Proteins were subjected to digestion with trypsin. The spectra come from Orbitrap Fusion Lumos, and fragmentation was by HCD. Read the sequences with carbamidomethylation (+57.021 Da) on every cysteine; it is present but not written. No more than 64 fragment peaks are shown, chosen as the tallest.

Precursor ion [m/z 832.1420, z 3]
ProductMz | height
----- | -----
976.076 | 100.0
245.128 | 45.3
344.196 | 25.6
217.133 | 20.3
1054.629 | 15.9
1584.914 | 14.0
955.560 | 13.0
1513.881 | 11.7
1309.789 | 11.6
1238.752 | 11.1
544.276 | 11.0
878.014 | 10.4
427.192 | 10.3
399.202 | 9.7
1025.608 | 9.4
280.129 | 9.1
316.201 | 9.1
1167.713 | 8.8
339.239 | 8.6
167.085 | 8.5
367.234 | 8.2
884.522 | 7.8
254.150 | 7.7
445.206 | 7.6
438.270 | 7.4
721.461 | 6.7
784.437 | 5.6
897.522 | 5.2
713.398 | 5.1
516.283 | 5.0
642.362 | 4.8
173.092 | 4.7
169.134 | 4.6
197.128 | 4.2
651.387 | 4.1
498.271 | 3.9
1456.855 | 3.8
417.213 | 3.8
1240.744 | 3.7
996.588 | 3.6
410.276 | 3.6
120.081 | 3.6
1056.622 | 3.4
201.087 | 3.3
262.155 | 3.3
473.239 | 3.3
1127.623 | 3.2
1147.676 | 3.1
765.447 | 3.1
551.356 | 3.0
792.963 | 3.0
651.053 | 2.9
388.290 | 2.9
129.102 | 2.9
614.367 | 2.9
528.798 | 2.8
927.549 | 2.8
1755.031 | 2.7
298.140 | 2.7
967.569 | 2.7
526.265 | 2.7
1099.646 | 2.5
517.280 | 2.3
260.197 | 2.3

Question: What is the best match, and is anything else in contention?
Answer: EAPFVPVGIAGFAAIVAYGLYKLK - 0.99

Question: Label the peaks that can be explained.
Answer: y2 at 260.197 | y3 at 388.290 | y4 at 551.356 | y6 at 721.461 | y7 at 884.522 | y8 at 955.560 | y9 at 1054.629 | y10 at 1167.713 | y11 at 1238.752 | y12 at 1309.789 | y13 at 1456.855 | y14 at 1513.881 | y15 at 1584.914 | y15 2+ at 792.963 | y17 at 1755.031 | y17 2+ at 878.014 | y18 2+ at 927.549 | y19 2+ at 976.076 | y20 2+ at 1025.608 | y22 2+ at 1147.676 | y22 3+ at 765.447 | b2 at 201.087 | b3 at 298.140 | b4 at 445.206 | b5 at 544.276 | y1-H2O at 129.102 | y19-NH3 2+ at 967.569 | b3-H2O at 280.129 | b5-H2O at 526.265 | a2 at 173.092 | a4 at 417.213 | a5 at 516.283 | int VP-CO at 169.134 | int VP at 197.128 | int PF-CO at 217.133 | int PF at 245.128 | int PVG at 254.150 | int PFV at 344.196 | int PVGI at 367.234 | int PVGIA at 438.270 | imm(F) at 120.081